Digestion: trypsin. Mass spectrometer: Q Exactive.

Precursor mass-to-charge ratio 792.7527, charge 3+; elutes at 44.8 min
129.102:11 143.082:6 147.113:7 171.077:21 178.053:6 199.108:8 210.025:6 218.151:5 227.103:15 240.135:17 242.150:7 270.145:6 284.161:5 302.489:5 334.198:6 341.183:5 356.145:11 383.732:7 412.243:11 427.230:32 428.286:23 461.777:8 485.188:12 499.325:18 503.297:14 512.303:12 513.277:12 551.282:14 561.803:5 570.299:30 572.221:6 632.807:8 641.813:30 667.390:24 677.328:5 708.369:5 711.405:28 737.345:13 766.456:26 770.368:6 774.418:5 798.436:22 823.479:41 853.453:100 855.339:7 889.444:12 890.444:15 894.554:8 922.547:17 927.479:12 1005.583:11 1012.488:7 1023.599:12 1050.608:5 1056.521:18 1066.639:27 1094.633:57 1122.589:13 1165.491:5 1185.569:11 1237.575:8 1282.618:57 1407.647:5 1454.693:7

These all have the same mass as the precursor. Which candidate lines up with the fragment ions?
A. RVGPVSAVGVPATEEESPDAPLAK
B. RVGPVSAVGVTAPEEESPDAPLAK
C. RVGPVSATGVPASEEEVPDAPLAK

B = RVGPVSAVGVTAPEEESPDAPLAK. b and y ions matched: 18 for A, 24 for B and 7 for C.

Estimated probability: 0.99
Labelled peaks:
mz,ion
129.102,y1-H2O
147.113,y1
199.108,internal PE-CO
218.151,y2
227.103,internal PE
270.145,internal TAP
284.161,internal PVS
334.198,b7^2+
341.183,internal GPVS
356.145,internal PEE
383.732,b8^2+
412.243,b9^2+
428.286,y4
461.777,b10^2+
485.188,internal PEEE
499.325,y5
503.297,b11-H2O^2+
512.303,b11^2+
572.221,internal PEEES
632.807,y12-H2O^2+
641.813,y12^2+
667.390,b7
677.328,y13^2+
711.405,y7
766.456,b8
798.436,y8
823.479,b9
894.554,a10
922.547,b10
927.479,y9
1005.583,b11-H2O
1023.599,b11
1056.521,y10
1066.639,a12
1094.633,b12
1185.569,y11
1282.618,y12
1454.693,y14